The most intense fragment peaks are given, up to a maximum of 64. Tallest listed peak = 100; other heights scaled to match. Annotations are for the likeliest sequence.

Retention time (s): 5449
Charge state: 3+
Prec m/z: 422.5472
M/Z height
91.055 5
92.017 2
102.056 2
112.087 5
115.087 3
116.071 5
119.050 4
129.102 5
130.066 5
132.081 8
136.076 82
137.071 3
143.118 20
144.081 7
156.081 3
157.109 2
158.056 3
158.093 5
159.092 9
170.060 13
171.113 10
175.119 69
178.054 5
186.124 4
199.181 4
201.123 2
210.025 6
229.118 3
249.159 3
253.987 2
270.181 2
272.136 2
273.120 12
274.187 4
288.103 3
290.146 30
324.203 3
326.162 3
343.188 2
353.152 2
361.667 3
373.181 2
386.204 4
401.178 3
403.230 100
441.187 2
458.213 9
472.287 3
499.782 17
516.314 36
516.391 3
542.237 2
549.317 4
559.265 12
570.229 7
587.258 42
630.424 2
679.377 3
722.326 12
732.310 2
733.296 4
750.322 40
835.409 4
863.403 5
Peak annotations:
mz,ion
403.230,y_3
136.076,Y immonium
175.119,y_1
587.258,b_4
750.322,b_5
516.314,y_4
290.146,y_2
722.326,a_5
273.120,y_2-NH3
559.265,a_4
458.213,b_3
159.092,W immonium
570.229,b_4-NH3
112.087,R-NH3 immonium
158.093,y_1-NH3
863.403,b_6
386.204,y_3-NH3
835.409,a_6
733.296,b_5-NH3
679.377,y_5
401.178,internal RDE
326.162,b_2-NH3
229.118,internal LD
732.310,b_5-H2O
272.136,y_2-H2O
441.187,b_3-NH3
157.109,y_1-H2O
343.188,b_2
201.123,internal LD-CO
102.056,E immonium
Peptide: WRDEYLLDR
Certainty: almost certain, 99%
Precursor mass error: -0.2 ppm
Explained intensity: 75%
Neutral mass: 1264.620 Da

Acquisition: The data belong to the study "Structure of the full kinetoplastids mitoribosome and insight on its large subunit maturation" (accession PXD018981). Organisms in this study: Leishmania tarentolae and Trypanosoma cruzi cruzi. Digestion of the proteins employed trypsin. The instrument in this experiment was Q Exactive.